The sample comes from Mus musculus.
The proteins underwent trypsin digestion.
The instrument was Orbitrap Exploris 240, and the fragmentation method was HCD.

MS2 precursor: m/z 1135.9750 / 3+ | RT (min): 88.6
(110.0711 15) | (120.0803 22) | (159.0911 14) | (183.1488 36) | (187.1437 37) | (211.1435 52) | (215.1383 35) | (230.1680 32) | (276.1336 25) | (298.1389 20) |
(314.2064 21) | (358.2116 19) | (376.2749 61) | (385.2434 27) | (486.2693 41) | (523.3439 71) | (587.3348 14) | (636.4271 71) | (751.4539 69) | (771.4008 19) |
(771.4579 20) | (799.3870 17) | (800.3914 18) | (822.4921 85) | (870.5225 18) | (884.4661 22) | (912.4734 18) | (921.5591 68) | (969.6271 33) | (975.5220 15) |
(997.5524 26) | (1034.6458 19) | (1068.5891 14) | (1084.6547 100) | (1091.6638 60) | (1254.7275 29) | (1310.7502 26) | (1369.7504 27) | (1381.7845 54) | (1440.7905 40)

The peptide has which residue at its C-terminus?
Lysine, written K.

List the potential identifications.
TIVAINK[+229.1629]DPEAPIFQVADYGIVADLFK[+229.1629]
Reliability: 99%

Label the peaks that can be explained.
120.0803 immonium F | 183.1488 int PI-CO | 187.1437 a2 | 211.1435 int PI | 215.1383 b2 | 230.1680 whole tag | 276.1336 int FQ | 298.1389 int PEA | 314.2064 b3 | 358.2116 int PIF | 376.2749 y1 | 385.2434 b4 | 486.2693 int PIFQ | 523.3439 y2 | 587.3348 int NK[+229.1629]D | 636.4271 y3 | 751.4539 y4 | 822.4921 y5 | 921.5591 y6 | 969.6271 b7 | 1034.6458 y7 | 1084.6547 b8 | 1091.6638 y8 | 1254.7275 y9 | 1310.7502 b10 | 1369.7504 y10 | 1381.7845 b11 | 1440.7905 y11

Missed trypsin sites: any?
missed=1; after K7.

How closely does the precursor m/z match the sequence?
Expected m/z 1135.9740; deviation +0.9 ppm.

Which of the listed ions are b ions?
b2, b3, b4, b7, b8, b10 and b11.